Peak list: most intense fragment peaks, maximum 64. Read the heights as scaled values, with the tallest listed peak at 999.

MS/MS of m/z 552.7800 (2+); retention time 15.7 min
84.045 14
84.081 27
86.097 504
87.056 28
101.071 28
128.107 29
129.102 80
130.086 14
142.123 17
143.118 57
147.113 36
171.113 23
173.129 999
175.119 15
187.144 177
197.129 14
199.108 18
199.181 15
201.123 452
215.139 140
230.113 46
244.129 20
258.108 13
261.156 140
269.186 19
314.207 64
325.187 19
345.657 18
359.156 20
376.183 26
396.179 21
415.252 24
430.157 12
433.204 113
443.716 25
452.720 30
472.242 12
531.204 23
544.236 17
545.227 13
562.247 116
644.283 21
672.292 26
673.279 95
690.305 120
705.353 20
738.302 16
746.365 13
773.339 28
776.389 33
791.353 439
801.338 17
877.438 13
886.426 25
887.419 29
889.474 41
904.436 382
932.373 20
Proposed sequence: SIITQEGDNK
How sure: firm
Runners-up: none
Monoisotopic mass: 1103.5459 Da; Mass error: -0.4 ppm; Share of listed intensity explained: 91%; Bond coverage: 8 of 9; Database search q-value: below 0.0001; Organism: Nezara viridula; Residues the ladder does not order: S1-I2
Fragment matches: 147.11 y1; 261.16 y2; 376.18 y3; 433.20 y4; 562.25 y5; 690.31 y6; 345.66 y6++; 791.35 y7; 396.18 y7++; 904.44 y8; 452.72 y8++; 201.12 b2; 314.21 b3; 415.25 b4; 129.10 y1-H2O; 130.09 y1-NH3; 244.13 y2-NH3; 359.16 y3-NH3; 544.24 y5-H2O; 672.29 y6-H2O; 673.28 y6-NH3; 773.34 y7-H2O; 886.43 y8-H2O; 887.42 y8-NH3; 443.72 y8-H2O++; 173.13 a2; 187.14 internal IT-CO; 197.13 internal IT-H2O; 215.14 internal IT; 230.11 internal TQ; 258.11 internal QE; 430.16 internal QEGD; 472.24 internal ITQE; 84.05 imm. E-H2O; 84.08 imm. K-NH3; 86.10 imm. L/I; 87.06 imm. N; 101.07 imm. Q

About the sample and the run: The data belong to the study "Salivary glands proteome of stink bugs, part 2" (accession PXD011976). Sample source (organism): Nezara viridula. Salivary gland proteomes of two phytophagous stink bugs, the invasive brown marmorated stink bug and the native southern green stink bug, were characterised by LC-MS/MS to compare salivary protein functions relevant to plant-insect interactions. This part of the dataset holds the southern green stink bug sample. Experimental condition: material: salivary glands; sex and stage: mature female; extract: soluble protein extract, trypsin digest. The digestion used trypsin. Spectrometer: Q Exactive Plus.